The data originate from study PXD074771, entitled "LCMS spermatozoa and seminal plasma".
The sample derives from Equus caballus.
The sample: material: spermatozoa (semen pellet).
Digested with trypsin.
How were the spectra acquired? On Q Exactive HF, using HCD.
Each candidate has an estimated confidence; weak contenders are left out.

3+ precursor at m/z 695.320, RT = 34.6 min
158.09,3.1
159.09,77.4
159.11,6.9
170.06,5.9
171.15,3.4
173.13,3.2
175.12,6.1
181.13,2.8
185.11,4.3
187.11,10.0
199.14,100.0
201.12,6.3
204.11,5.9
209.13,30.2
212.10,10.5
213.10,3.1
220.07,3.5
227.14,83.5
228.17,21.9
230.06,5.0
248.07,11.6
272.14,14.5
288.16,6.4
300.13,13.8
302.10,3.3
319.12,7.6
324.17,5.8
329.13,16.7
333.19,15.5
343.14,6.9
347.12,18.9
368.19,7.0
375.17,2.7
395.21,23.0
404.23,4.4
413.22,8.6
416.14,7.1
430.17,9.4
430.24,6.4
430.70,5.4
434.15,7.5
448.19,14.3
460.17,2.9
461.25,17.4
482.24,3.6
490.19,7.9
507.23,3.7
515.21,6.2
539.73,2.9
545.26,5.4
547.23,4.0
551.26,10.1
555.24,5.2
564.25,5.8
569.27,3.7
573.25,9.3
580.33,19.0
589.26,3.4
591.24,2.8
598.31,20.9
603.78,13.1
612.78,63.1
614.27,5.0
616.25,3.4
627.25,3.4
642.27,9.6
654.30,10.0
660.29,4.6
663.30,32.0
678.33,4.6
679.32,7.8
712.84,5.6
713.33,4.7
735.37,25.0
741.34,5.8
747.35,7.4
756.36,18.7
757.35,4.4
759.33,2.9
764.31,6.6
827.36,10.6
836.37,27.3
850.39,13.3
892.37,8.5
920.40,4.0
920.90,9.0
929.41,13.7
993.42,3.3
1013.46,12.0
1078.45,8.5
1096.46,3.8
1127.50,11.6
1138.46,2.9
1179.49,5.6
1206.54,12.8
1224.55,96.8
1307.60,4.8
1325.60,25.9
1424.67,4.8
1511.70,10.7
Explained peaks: {"imm W": 159.09, "int(SV-28)": 159.11, "int(VT-28)": 173.13, "int(SV)": 187.11, "a2": 199.14, "int(VT)": 201.12, "b2-18": 209.13, "int(PN)": 212.10, "int(C(+57.02)S-28)": 220.07, "b2": 227.14, "int(C(+57.02)S-18)": 230.06, "int(C(+57.02)S)": 248.07, "int(SVT)": 288.16, "y2": 333.19, "int(WC(+57.02))": 347.12, "y6^2": 368.19, "int(PNY)": 375.17, "b3-18": 395.21, "y3": 404.23, "b3": 413.22, "int(SWC(+57.02)-18)": 416.14, "int(SWC(+57.02))": 434.15, "int(C(+57.02)SVT)": 448.19, "y4": 461.25, "int(PNYD)": 490.19, "y8^2": 507.23, "b4-18": 555.24, "y9^2": 564.25, "b4": 573.25, "y5": 598.31, "y10-18^2": 603.78, "y10^2": 612.78, "int(PNYDH)": 627.25, "b5-18": 642.27, "y11-18^2": 654.30, "y11^2": 663.30, "y12^2": 712.84, "y6": 735.37, "b6-18": 741.34, "y13-18^2": 747.35, "y13^2": 756.36, "int(PNYDHH)": 764.31, "y14-18^2": 827.36, "y14^2": 836.37, "y7": 850.39, "y15-18^2": 920.40, "y15-17^2": 920.90, "y15^2": 929.41, "y8": 1013.46, "y9": 1127.50, "y10-18": 1206.54, "y10": 1224.55, "y11-18": 1307.60, "y11": 1325.60, "y12": 1424.67, "y13": 1511.70}
Proposed sequence: (+26.02)-ISWC(+57.02)SVTPNYDHHGAWK, 85%
Theoretical neutral mass: 2082.9370 Da; Matched intensity: 78%; Backbone bonds with an ion: 14 of 16